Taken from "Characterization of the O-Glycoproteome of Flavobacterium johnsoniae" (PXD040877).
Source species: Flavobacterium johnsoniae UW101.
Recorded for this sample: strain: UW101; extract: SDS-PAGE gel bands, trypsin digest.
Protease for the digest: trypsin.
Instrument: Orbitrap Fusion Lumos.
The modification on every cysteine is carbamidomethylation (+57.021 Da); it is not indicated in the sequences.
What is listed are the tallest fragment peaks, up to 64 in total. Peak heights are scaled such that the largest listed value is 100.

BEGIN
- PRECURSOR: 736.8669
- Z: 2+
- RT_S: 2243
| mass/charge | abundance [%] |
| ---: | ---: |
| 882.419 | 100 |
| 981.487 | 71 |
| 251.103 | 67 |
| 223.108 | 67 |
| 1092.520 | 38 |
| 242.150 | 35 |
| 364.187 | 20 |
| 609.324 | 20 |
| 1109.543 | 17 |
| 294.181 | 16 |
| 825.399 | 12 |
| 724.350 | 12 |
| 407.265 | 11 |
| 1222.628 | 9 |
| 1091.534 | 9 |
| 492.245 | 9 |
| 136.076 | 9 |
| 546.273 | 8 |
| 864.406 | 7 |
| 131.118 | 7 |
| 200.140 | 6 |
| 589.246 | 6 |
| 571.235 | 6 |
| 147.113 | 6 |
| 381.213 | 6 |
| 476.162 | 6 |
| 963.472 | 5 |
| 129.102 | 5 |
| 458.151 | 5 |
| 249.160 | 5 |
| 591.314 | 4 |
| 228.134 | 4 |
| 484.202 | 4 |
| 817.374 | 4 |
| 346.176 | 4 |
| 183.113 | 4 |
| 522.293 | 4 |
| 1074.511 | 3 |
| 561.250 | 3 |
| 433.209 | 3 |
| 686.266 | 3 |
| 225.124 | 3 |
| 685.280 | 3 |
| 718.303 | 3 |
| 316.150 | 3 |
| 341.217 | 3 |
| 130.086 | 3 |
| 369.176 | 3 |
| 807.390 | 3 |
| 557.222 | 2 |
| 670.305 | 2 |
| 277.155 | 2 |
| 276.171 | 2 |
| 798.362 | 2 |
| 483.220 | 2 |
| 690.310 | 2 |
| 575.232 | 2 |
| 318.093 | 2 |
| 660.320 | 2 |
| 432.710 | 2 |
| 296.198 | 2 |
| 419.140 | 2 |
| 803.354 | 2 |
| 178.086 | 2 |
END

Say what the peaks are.
* 147.113 = y1
* 294.181 = y2
* 407.265 = y3
* 522.293 = y4
* 609.324 = y5
* 724.350 = y6
* 825.399 = y7
* 882.419 = y8
* 981.487 = y9
* 1109.543 = y10
* 1222.628 = y11
* 251.103 = b2
* 364.187 = b3
* 492.245 = b4
* 591.314 = b5
* 864.406 = b8
* 129.102 = y1-H2O
* 130.086 = y1-NH3
* 276.171 = y2-H2O
* 277.155 = y2-NH3
* 807.390 = y7-H2O
* 432.710 = y8-H2O 2+
* 963.472 = y9-H2O
* 1091.534 = y10-H2O
* 1092.520 = y10-NH3
* 546.273 = y10-H2O 2+
* 346.176 = b3-H2O
* 223.108 = a2
* 200.140 = int(QV-CO)
* 228.134 = int(QV)
* 242.150 = int(IQ)
* 316.150 = int(SDL)
* 318.093 = int(DSD)
* 341.217 = int(IQV)
* 419.140 = int(TDSD)
* 136.076 = Imm-Y

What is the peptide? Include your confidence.
1) SYIQVGTDSDLFK	99%

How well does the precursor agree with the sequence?
By calculation the m/z is 736.8670, which means an error of -0.2 ppm.